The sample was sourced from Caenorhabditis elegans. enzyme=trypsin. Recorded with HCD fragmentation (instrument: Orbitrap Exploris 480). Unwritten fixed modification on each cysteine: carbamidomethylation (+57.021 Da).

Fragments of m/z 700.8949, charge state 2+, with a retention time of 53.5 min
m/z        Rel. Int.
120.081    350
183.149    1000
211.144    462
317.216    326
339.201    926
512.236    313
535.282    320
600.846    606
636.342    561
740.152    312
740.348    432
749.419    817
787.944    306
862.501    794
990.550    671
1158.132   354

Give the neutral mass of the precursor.
Using (m/z − 1.00728) × 2, the mass is 1399.775 Da.

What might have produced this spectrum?
EAPIQILTAM[+15.9949]IGK
Estimated probability: 99%

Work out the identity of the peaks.
183.149,PI-28 internal
211.144,PI internal
317.216,y3
339.201,PIQ internal
535.282,y5
600.846,y11^2
636.342,y6
749.419,y7
862.501,y8
990.550,y9

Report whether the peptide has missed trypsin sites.
The peptide contains none.

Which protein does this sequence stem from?
Uncharacterized protein EEED8.3 (EEED8.3, Q09294), residues 60 to 72.

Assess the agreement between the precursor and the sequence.
m/z (calc) = 700.8945; error = +0.5 ppm.